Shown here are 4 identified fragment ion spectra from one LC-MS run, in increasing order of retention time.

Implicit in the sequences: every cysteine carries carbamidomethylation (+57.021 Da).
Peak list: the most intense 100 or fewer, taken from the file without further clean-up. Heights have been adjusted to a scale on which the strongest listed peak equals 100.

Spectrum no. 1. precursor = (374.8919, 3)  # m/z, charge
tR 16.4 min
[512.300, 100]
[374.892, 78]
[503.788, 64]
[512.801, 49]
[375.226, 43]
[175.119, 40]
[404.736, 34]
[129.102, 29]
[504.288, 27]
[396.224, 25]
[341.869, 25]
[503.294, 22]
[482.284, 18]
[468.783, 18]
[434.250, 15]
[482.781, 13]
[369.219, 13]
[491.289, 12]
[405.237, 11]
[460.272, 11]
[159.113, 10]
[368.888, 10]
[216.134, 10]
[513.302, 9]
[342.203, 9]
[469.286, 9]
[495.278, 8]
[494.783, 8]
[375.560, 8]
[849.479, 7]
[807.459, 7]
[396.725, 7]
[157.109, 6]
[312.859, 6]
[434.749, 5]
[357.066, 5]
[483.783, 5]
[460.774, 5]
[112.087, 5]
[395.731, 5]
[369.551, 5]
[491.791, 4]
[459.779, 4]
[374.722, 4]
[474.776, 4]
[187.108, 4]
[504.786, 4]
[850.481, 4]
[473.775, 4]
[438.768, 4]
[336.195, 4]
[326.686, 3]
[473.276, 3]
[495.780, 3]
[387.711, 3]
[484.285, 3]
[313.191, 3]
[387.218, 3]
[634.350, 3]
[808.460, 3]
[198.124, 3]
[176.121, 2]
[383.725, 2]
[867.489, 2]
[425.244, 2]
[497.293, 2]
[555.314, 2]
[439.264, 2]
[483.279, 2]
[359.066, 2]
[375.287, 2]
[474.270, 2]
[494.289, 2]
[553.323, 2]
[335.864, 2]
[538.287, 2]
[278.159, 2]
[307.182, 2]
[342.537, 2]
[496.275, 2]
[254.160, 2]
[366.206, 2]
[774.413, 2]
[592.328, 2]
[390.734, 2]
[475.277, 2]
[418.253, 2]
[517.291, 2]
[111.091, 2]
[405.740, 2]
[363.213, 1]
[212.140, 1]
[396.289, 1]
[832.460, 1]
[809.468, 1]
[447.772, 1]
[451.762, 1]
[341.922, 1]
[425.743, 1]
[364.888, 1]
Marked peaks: 175.119 y1 +R | 418.253 y3 +SR | 555.314 y4 +H | 278.159 y4(2+) | 404.736 y6(2+) +PR | 468.783 y7(2+) +K | 312.859 y7(3+) | 512.300 y8(2+) +S | 341.869 y8(3+) | 187.108 b2 +VS | 474.776 b8(2+) | 157.109 y1-18 | 538.287 y4-17 | 395.731 y6-18(2+) | 396.224 y6-17(2+) | 459.779 y7-18(2+) | 460.272 y7-17(2+) | 503.294 y8-18(2+) | 503.788 y8-17(2+) | 159.113 a2 | 368.888 prec-18(3+) | 369.219 prec-17(3+) | 374.892 prec(3+) | 198.124 int SK-18 | 216.134 int SK | 254.160 int PR | 469.286 int SKPR | 634.350 int PRHSR | 112.087 imm(R-17) | 176.121 y1 isotope | 313.191 y7(3+) isotope | 342.203 y8(3+) isotope | 342.537 y8(3+) 2nd isotope | 369.551 prec-17(3+) isotope | 375.226 prec(3+) isotope | 375.560 prec(3+) 2nd isotope | 396.725 y6-17(2+) isotope | 405.237 y6(2+) isotope | 405.740 y6(2+) 2nd isotope | 460.774 y7-17(2+) isotope | 475.277 b8(2+) isotope | 504.288 y8-17(2+) isotope | 504.786 y8-17(2+) 2nd isotope | 512.801 y8(2+) isotope | 513.302 y8(2+) 2nd isotope
Candidate sequences:
* VSKPRHSRR 0.99

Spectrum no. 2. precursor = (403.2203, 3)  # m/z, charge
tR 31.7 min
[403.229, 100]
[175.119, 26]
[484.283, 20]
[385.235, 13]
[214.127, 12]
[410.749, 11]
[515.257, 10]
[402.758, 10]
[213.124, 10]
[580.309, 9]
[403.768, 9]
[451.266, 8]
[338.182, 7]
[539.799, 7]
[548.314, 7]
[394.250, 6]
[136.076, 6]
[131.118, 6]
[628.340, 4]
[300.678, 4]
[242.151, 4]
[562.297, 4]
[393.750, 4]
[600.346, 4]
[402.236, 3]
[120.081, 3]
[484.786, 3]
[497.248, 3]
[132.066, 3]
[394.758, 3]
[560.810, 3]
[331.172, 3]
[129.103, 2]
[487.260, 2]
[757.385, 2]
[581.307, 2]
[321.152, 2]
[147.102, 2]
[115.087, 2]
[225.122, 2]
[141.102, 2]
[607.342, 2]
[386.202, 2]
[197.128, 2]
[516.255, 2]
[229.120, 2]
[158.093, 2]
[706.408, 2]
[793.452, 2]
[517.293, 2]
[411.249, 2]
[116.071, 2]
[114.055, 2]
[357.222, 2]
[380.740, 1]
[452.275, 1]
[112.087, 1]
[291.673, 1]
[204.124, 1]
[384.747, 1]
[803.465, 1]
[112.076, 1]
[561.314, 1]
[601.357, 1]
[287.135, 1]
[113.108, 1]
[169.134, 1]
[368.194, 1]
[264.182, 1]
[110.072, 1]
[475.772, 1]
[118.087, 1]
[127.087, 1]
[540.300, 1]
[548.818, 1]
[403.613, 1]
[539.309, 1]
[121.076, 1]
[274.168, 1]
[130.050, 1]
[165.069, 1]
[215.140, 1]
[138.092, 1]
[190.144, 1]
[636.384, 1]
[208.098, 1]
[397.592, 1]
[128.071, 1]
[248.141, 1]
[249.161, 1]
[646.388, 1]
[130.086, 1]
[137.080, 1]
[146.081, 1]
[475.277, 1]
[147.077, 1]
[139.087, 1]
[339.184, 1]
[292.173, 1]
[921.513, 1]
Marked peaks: 175.119 y1 +R | 338.182 y2 +Y | 451.266 y3 +I | 580.309 y4 +E | 517.293 y8(2+) | 560.810 y9(2+) +S | 331.172 b3 +SSR | 515.257 b5 +PS | 628.340 b6 +I | 757.385 b7 +E | 158.093 y1-17 | 321.152 y2-17 | 562.297 y4-18 | 497.248 b5-18 | 147.077 a2 | 487.260 a5 | 600.346 a6 | 540.300 int PSIEI | 112.087 imm(R-17) | 136.076 imm(Y) | 137.080 imm(Y) isotope | 339.184 y2 isotope | 561.314 y9(2+) isotope | 581.307 y4 isotope
Candidate sequences:
* SSRPSIEIYR 0.99

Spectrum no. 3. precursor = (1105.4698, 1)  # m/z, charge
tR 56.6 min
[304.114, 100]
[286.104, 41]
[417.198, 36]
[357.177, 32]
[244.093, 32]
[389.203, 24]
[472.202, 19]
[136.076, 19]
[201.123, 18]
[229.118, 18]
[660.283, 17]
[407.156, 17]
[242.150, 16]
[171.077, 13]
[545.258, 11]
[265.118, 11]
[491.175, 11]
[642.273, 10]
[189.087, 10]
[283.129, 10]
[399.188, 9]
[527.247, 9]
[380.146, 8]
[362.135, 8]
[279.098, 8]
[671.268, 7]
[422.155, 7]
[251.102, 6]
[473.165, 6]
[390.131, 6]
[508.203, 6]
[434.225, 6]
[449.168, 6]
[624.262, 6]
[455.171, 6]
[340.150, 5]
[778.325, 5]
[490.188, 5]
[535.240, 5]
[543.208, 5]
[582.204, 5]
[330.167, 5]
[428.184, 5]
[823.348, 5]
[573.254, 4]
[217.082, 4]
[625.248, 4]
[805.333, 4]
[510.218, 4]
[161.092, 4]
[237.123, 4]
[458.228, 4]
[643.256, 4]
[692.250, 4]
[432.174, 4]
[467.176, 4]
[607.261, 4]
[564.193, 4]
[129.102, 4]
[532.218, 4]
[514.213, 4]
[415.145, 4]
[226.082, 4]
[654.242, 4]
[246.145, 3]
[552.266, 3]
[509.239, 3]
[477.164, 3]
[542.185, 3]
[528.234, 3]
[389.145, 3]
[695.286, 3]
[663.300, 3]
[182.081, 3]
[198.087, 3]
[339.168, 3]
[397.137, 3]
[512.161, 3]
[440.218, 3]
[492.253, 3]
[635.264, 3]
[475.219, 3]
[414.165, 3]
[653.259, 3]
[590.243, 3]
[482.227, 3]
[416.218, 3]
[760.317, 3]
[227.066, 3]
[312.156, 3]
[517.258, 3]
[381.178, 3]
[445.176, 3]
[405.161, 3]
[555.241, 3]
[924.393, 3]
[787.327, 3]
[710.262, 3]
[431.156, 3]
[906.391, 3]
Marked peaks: 182.081 y1 +Y | 283.129 y2 +T | 189.087 b2 +ST | 304.114 b3 +D | 417.198 b4 +L | 545.258 b5 +Q | 660.283 b6 +D | 823.348 b7 +Y | 924.393 b8 +T | 265.118 y2-18 | 428.184 y3-18 | 543.208 y4-18 | 671.268 y5-18 | 399.188 b4-18 | 527.247 b5-18 | 528.234 b5-17 | 642.273 b6-18 | 643.256 b6-17 | 805.333 b7-18 | 906.391 b8-18 | 161.092 a2 | 389.203 a4 | 312.156 int TDL-18 | 330.167 int TDL | 357.177 int DLQ | 362.135 int DYT-18 | 380.146 int DYT | 407.156 int QDY | 458.228 int TDLQ | 472.202 int DLQD | 508.203 int QDYT | 136.076 imm(Y)
Candidate sequences:
* STDLQDYTY 0.99

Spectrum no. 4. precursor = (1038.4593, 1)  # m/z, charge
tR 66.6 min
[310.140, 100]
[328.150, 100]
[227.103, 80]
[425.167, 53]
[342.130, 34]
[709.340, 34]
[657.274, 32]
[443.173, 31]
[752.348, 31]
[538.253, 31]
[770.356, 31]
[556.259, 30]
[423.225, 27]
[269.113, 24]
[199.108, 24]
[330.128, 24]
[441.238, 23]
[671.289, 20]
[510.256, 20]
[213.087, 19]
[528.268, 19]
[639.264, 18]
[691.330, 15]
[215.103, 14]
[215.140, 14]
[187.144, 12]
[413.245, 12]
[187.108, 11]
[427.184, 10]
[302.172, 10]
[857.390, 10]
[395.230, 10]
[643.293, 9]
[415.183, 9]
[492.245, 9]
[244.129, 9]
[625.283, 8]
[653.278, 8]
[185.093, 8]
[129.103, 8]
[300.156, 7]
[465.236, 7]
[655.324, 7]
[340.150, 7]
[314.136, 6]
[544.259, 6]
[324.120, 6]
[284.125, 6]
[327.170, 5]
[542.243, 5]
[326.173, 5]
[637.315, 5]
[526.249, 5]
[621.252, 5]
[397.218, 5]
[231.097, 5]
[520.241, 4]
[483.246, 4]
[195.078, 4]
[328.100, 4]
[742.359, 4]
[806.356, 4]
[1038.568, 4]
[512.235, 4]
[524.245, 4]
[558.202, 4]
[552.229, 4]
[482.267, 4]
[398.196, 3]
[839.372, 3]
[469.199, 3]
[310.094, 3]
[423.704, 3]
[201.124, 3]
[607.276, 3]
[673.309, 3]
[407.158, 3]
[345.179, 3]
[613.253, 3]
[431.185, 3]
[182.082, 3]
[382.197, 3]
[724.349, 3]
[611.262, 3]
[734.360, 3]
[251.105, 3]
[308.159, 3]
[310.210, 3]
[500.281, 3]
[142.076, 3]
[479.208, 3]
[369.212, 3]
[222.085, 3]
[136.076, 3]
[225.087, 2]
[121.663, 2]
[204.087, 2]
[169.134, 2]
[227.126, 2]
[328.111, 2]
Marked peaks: 182.082 y1 +Y | 269.113 y2 +S | 382.197 y3 +L | 483.246 y4 +T | 709.340 y6 +PE | 215.103 b2 +DV | 330.128 b3 +D | 427.184 b4 +P | 657.274 b6 +ET | 770.356 b7 +L | 857.390 b8 +S | 251.105 y2-18 | 465.236 y4-18 | 691.330 y6-18 | 806.356 y7-18 | 639.264 b6-18 | 752.348 b7-18 | 839.372 b8-18 | 187.108 a2 | 742.359 a7 | 302.172 int TLS | 310.140 int PET-18 | 324.120 int DPE-18 | 328.150 int PET | 342.130 int DPE | 441.238 int PETL | 528.268 int PETLS | 136.076 imm(Y)
Candidate sequences:
* DVDPETLSY 0.99

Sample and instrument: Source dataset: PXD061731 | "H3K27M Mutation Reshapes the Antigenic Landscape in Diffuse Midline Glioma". Sample source (organism): Homo sapiens. The study asks how the H3K27M histone mutation shapes HLA class I peptide presentation in paediatric diffuse midline glioma. Patient-derived H3K27M-mutant cell lines and isogenic lines with the mutant allele knocked out were profiled by immunopeptidomics, basal and after IFN-gamma stimulation. This subset holds the untreated BT245 parental and knockout samples, each as two acetonitrile fraction pools. Conditions of this sample: strain: BT245; material: cells; genotype: H3K27M knockout (mutant H3F3A allele disrupted); health: diffuse midline glioma, H3K27-altered; treatment: untreated; medium: tumour stem medium; extract: HLA class I immunoprecipitation (W6/32). The peptides went into the measurement without being digested by a protease. Run on Orbitrap Exploris 480, fragmented with HCD.